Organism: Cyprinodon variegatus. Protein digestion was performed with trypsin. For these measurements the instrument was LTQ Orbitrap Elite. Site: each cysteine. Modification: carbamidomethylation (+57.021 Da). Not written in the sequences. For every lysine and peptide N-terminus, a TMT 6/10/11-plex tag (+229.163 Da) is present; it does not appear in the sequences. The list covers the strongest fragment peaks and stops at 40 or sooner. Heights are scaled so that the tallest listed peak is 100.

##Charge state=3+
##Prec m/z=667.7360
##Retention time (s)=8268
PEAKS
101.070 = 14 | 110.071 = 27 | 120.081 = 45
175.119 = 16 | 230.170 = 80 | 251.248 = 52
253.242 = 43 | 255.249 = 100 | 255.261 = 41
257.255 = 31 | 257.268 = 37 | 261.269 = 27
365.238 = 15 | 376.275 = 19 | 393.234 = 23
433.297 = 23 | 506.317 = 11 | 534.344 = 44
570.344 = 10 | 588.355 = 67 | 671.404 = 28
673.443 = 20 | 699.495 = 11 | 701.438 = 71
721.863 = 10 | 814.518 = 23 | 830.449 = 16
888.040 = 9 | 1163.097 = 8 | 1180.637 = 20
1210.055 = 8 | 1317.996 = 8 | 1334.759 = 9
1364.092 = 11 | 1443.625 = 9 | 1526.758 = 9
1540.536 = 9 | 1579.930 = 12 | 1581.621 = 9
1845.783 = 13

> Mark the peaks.
376.275 y1; 433.297 y2; 534.344 y3; 671.404 y4; 588.355 b4; 701.438 b5; 814.518 b6; 570.344 b4-H2O; 673.443 a5; 101.070 Q immonium; 110.071 H immonium; 120.081 F immonium; 230.170 cleaved tag

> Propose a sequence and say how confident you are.
GITSLLQFQIHTGK
Probability: 99%

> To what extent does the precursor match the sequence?
Referenced to the computed m/z of 667.7348, the error is +1.9 ppm.

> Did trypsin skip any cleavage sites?
There are none.

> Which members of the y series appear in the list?
y1, y2, y3 and y4.

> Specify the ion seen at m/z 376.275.
The signal at m/z 376.275 corresponds to y1, namely the last residue (K), charge 1+.